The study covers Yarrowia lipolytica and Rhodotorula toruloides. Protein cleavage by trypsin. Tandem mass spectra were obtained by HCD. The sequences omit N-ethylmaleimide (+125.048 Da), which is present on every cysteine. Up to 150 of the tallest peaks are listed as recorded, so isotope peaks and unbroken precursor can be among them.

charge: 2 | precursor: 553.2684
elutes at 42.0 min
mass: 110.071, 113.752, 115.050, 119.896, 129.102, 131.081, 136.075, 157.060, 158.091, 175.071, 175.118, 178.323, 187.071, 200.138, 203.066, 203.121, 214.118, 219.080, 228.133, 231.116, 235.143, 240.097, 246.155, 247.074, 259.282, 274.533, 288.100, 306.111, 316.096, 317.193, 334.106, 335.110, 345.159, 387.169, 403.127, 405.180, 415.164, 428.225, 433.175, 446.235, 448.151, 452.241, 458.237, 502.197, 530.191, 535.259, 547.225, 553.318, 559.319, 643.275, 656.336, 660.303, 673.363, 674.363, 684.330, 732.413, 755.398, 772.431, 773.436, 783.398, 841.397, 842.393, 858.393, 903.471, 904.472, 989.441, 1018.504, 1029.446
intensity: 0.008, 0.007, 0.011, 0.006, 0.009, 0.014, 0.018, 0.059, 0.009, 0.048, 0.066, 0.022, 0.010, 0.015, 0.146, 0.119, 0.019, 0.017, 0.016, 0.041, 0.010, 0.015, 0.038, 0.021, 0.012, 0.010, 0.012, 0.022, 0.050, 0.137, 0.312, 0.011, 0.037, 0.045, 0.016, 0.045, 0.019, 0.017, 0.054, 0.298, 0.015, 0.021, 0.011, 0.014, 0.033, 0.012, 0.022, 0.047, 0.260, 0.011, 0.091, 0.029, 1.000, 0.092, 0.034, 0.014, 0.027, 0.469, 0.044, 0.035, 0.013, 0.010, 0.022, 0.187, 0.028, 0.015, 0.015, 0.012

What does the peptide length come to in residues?
10 residues.

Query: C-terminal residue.
Arginine, i.e. R.

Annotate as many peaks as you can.
175.118 -> y1 +R, 246.155 -> y2 +A, 317.193 -> y3 +A, 446.235 -> y4 +E, 559.319 -> y5 +L, 673.363 -> y6 +N, 772.431 -> y7 +V, 903.471 -> y8 +M, 452.241 -> y8^2+, 1018.504 -> y9 +D, 203.066 -> b2 +SD, 334.106 -> b3 +M, 433.175 -> b4 +V, 660.303 -> b6 +NL, 158.091 -> y1-NH3, 428.225 -> y4-H2O, 656.336 -> y6-NH3, 755.398 -> y7-NH3, 316.096 -> b3-H2O, 415.164 -> b4-H2O, 530.191 -> b5-NH3, 643.275 -> b6-NH3, 175.071 -> a2, 306.111 -> a3, 405.180 -> a4, 200.138 -> NL-CO internal, 203.121 -> MV-CO internal, 214.118 -> VN internal, 219.080 -> DM-CO internal, 228.133 -> NL internal, 231.116 -> MV internal, 247.074 -> DM internal, 345.159 -> MVN internal, 335.110 -> b3 13C, 674.363 -> y6 13C, 773.436 -> y7 13C, 904.472 -> y8 13C

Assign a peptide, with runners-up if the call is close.
SDMVNLEAAR
Conf.: 0.99

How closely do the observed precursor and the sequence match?
Taking 553.2690 as the calculated m/z, the error equals -1.0 ppm.

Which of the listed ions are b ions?
b2, b3, b4 and b6.

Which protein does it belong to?
Coatomer subunit gamma (Rt10032_c05g2414, A0A511KDE5, Rhodotorula toruloides), residues 280 to 289; the same sequence is also encoded elsewhere (other genes: 2).